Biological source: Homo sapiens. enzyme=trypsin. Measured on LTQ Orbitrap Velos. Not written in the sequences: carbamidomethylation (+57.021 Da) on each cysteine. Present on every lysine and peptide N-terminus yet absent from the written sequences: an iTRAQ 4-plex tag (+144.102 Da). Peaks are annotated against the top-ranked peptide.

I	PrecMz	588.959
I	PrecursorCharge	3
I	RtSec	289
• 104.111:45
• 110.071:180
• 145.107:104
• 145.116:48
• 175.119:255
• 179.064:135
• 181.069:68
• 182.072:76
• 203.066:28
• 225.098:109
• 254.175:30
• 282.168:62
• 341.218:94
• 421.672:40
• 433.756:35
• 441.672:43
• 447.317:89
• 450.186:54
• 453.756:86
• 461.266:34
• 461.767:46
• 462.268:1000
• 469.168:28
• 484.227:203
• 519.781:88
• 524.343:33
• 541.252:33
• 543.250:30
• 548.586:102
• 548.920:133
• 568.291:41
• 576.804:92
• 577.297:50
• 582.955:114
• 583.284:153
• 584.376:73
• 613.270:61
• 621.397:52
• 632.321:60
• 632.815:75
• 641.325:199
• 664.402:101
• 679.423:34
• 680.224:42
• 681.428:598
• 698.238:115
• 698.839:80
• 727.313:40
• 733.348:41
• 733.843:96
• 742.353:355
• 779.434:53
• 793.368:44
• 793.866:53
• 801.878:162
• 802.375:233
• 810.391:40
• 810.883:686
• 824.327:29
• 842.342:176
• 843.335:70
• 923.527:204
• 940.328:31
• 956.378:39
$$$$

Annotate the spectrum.
175.119: y1
447.317: y2
584.376: y3
681.428: y4
341.218: y4++
433.756: y6++
923.527: y7
462.268: y7++
519.781: y8++
576.804: y9++
641.325: y10++
698.839: y11++
742.353: y12++
282.168: b1
484.227: b3
613.270: b4
727.313: b5
842.342: b6
421.672: b6++
450.186: b7++
956.378: b8
664.402: y4-NH3
453.756: y7-NH3++
568.291: y9-NH3++
632.321: y10-H2O++
632.815: y10-NH3++
733.348: y12-H2O++
733.843: y12-NH3++
824.327: b6-H2O
441.672: b7-NH3++
254.175: a1
582.955: parent-H2O+++
583.284: parent-NH3+++
203.066: int(SD)
110.071: immonium H

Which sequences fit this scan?
1. HSDENDGGQPHKR: 0.99

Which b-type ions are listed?
b1, b3, b4, b5, b6, b7 and b8.